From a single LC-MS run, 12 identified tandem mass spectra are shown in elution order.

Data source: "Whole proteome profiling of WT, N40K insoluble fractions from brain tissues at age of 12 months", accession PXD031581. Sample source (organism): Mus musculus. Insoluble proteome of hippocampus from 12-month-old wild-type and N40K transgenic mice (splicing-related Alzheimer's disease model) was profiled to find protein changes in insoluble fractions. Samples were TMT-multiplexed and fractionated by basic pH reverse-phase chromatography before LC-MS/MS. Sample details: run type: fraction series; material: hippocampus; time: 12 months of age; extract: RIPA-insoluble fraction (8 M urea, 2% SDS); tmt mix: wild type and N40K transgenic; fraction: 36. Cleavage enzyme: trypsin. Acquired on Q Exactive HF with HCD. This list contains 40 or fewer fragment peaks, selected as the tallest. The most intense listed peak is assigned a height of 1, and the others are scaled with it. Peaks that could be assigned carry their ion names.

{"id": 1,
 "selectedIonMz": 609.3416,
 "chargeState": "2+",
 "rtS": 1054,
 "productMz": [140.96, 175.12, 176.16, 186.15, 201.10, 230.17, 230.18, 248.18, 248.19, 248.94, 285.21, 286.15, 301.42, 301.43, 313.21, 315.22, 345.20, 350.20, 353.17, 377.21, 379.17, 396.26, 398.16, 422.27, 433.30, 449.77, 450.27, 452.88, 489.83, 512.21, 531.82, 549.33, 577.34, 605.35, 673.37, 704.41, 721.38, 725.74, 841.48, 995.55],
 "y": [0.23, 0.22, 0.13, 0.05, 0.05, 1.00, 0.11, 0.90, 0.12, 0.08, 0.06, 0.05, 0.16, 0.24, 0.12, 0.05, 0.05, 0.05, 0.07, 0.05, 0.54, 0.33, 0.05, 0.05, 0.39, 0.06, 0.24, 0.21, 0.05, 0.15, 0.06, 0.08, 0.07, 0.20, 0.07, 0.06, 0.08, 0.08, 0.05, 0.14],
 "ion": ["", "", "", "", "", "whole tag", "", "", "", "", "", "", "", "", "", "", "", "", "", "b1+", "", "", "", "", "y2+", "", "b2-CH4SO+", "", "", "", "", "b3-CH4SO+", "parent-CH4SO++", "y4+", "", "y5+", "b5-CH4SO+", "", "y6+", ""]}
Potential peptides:
* [TMT6plex]-M[Oxidation]HVGDGK[TMT6plex]	0.90
Backbone bonds with an ion: 4 of 6; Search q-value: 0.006

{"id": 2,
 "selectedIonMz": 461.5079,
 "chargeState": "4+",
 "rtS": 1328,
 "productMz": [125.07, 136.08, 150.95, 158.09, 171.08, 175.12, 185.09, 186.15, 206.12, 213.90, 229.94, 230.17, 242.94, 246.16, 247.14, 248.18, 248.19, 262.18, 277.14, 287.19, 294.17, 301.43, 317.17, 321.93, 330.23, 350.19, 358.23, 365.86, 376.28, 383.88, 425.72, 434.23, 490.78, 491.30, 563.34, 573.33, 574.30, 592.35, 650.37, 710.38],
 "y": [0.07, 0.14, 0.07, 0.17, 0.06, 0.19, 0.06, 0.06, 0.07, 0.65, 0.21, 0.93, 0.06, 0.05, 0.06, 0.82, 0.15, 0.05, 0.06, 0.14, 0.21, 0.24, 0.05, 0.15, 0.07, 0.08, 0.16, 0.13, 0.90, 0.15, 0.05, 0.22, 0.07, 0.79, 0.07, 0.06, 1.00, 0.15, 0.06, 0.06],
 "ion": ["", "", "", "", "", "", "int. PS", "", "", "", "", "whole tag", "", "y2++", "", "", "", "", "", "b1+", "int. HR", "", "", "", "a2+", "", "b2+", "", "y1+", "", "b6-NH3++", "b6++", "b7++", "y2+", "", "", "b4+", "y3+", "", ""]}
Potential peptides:
* [TMT6plex]-GATDHRLPSSTDK[TMT6plex]	0.99
Backbone bonds with an ion: 8 of 12; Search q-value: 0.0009

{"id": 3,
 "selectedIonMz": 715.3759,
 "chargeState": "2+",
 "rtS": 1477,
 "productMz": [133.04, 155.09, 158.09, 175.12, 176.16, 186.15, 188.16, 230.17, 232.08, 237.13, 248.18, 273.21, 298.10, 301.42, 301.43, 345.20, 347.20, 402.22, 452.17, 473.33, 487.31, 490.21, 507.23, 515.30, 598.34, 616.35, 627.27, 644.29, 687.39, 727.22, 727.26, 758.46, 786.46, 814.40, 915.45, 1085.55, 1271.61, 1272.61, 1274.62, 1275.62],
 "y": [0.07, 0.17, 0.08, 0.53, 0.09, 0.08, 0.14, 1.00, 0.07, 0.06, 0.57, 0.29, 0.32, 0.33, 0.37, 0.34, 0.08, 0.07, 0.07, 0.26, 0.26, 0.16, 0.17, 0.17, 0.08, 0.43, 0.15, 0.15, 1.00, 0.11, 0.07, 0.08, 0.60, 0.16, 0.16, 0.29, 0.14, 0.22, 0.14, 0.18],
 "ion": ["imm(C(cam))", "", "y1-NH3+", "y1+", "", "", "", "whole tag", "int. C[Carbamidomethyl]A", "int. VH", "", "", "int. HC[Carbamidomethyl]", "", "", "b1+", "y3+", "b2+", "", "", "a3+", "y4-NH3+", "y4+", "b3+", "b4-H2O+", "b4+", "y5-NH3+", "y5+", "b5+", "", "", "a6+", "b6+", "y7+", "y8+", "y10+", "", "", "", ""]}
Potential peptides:
* [TMT6plex]-DGLTAVHC[Carbamidomethyl]ATR	0.99
Backbone bonds with an ion: 9 of 10; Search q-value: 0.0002

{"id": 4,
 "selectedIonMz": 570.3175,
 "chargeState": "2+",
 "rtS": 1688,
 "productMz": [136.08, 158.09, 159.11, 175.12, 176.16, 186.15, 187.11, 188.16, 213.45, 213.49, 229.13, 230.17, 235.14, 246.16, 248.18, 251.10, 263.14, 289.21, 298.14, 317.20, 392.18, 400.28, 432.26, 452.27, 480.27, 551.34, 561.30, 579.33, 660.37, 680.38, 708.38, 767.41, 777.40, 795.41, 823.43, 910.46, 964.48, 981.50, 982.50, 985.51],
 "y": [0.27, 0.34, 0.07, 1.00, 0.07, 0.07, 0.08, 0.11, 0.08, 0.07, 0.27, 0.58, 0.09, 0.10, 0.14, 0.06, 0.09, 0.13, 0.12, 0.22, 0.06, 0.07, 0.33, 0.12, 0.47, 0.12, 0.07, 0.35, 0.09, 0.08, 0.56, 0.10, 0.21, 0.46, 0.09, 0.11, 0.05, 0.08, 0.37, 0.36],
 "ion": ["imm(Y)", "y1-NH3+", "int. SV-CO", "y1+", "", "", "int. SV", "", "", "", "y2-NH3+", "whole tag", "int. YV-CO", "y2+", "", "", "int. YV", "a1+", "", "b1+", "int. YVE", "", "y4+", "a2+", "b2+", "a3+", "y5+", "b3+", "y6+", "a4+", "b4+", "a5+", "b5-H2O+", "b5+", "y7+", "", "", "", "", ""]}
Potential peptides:
* [TMT6plex]-SYVESVAR	0.99
Backbone bonds with an ion: 7 of 7; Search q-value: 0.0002

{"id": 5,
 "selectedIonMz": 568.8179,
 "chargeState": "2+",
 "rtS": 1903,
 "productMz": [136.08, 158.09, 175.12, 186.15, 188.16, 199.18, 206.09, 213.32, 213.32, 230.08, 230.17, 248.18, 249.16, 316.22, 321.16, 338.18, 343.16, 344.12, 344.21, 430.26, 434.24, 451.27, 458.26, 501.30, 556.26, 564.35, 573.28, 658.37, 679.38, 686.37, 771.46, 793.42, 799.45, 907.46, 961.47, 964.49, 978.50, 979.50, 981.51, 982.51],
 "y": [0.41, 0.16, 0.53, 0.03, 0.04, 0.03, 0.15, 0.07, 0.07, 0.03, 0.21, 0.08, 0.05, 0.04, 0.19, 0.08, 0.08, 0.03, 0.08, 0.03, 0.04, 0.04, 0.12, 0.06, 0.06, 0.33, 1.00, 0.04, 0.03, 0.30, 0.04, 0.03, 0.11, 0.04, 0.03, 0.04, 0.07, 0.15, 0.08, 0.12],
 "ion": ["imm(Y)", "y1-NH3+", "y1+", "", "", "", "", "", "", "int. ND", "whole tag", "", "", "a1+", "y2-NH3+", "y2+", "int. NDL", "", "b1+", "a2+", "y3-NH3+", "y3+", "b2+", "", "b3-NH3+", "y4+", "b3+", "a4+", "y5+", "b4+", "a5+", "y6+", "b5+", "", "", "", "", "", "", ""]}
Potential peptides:
* [TMT6plex]-NNDLLYR	0.99
Backbone bonds with an ion: 6 of 6; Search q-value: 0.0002

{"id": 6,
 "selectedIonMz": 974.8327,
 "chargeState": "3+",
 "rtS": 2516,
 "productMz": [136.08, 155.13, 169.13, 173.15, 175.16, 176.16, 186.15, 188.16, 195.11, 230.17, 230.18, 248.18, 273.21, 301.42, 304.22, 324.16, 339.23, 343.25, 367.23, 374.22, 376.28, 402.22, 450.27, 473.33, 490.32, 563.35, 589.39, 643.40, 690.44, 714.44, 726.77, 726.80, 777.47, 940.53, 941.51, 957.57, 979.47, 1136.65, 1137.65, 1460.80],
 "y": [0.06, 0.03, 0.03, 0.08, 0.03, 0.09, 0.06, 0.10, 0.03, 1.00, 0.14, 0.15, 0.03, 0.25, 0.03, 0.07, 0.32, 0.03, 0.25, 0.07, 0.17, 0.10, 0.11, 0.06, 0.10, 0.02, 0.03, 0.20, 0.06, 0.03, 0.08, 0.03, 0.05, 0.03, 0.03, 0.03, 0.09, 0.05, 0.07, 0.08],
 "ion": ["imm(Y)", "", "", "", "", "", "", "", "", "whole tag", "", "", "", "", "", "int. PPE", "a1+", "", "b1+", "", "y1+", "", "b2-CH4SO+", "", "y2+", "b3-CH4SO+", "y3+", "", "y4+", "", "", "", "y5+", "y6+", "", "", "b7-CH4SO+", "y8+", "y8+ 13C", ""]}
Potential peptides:
* [TMT6plex]-HM[Oxidation]LGEDDYTRPPEPVYSTVNK[TMT6plex]	0.90
Backbone bonds with an ion: 8 of 20; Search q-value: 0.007

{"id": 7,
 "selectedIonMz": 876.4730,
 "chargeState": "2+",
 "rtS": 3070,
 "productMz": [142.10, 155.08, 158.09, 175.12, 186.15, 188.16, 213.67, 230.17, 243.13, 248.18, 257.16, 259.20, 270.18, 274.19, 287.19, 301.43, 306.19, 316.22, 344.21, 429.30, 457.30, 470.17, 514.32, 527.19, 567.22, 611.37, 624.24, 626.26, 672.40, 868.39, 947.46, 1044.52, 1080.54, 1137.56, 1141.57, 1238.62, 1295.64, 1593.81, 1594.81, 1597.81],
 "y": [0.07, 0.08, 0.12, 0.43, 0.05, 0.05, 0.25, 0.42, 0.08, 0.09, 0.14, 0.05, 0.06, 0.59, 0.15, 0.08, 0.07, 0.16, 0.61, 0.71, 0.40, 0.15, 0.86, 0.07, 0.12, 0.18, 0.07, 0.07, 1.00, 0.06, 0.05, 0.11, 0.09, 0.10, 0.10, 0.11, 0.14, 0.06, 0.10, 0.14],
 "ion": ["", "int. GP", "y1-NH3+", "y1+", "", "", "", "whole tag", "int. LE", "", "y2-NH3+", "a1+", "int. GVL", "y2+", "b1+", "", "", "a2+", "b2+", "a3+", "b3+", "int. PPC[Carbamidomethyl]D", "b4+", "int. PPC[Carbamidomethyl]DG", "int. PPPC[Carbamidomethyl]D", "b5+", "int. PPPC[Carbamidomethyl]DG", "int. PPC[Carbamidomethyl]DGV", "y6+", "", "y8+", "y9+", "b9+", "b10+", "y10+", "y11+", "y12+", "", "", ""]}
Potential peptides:
* [TMT6plex]-GGIGPPPC[Carbamidomethyl]DGVLEVR	0.99
Backbone bonds with an ion: 11 of 14; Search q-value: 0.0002

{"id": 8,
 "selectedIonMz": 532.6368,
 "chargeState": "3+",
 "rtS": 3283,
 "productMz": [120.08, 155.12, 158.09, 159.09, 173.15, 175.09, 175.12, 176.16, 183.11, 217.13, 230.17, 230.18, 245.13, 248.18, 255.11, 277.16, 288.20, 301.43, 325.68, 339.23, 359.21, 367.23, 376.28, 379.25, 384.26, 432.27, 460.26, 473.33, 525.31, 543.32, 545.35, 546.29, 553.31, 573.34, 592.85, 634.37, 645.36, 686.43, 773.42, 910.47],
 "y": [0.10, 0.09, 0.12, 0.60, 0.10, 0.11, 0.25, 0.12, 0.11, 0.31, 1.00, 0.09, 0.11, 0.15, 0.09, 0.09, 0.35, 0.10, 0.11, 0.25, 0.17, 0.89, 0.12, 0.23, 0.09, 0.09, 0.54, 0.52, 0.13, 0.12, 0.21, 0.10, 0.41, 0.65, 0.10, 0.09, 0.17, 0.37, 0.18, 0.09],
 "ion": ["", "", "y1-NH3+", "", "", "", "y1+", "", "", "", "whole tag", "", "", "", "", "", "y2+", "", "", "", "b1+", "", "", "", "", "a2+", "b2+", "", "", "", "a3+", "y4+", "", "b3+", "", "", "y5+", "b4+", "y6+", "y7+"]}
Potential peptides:
* [TMT6plex]-ETLLHQVEELR	0.99
Backbone bonds with an ion: 9 of 10; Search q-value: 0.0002

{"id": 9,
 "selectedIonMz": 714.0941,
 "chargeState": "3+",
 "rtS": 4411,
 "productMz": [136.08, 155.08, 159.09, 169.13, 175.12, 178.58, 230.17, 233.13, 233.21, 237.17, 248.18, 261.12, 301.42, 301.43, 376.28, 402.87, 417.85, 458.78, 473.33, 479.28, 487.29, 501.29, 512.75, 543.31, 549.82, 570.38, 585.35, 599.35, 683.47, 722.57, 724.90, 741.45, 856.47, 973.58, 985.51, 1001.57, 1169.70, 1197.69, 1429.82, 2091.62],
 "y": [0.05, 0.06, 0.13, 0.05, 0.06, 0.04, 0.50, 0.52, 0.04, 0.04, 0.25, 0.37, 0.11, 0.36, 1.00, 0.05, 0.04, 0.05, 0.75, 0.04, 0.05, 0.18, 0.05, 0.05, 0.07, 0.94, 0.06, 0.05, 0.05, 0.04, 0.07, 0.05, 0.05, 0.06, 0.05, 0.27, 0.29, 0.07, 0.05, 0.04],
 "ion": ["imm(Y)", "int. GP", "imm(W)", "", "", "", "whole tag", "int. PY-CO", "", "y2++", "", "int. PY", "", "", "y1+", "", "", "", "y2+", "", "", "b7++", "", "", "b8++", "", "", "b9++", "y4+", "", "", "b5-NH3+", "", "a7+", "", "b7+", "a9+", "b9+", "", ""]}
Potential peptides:
* [TMT6plex]-RALSTWGPVPYLPPK[TMT6plex]	0.99
Backbone bonds with an ion: 6 of 14; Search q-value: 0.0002

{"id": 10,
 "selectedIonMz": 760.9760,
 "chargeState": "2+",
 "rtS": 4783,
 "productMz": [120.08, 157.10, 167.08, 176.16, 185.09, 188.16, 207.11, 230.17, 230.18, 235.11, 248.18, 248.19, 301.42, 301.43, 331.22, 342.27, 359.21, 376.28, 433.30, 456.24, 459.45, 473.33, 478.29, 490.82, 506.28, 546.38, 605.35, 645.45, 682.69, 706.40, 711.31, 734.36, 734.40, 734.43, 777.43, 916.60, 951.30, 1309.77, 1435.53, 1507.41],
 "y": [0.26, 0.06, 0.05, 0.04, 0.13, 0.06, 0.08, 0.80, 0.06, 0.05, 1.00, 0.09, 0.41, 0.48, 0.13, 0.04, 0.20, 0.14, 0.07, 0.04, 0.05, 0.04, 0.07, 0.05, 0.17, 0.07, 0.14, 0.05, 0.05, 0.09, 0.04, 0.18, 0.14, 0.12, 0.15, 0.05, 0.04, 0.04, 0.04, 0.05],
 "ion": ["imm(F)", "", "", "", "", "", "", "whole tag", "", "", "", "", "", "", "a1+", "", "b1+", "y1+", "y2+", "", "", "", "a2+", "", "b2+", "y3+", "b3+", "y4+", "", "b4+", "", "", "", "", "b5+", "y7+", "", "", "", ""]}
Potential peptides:
* [TMT6plex]-EFVTAVVLGK[TMT6plex]	0.99
Backbone bonds with an ion: 9 of 9; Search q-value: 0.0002

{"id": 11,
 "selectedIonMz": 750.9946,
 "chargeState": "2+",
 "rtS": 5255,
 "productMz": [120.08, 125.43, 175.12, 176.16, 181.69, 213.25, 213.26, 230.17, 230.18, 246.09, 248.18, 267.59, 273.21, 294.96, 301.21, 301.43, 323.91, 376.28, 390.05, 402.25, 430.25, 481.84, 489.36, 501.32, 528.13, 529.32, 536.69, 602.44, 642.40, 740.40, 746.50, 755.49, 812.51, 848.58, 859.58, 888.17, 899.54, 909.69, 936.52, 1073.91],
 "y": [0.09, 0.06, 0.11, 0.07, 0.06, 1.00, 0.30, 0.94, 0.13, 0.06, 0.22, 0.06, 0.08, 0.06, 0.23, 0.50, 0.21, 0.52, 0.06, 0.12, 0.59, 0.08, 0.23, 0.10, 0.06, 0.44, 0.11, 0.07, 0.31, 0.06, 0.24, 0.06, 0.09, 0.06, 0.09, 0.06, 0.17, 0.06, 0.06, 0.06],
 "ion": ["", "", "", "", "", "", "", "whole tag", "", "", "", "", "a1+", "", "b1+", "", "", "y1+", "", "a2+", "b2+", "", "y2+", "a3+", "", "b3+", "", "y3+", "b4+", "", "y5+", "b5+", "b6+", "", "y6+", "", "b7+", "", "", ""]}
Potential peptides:
* [TMT6plex]-AEVILGSIIK[TMT6plex]	0.99
Backbone bonds with an ion: 9 of 9; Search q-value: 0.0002

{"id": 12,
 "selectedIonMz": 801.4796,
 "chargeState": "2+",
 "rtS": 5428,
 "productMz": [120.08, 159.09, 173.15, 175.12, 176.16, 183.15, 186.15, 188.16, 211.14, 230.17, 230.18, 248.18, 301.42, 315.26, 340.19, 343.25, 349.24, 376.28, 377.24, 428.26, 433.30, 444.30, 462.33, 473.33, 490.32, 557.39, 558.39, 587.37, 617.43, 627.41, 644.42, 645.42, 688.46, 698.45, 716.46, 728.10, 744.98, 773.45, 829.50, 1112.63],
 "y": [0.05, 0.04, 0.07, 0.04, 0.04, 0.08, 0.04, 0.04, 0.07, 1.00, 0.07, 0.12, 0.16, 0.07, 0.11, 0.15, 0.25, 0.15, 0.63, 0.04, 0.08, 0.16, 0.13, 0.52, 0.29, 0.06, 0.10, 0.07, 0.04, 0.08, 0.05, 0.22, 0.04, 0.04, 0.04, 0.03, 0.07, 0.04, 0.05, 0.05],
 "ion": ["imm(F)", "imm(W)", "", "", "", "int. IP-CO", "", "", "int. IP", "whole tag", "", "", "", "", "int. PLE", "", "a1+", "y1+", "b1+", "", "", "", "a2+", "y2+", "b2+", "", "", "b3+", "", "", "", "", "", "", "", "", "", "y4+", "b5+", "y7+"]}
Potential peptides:
* [TMT6plex]-FIPLEWNPK[TMT6plex]	0.99
Backbone bonds with an ion: 6 of 8; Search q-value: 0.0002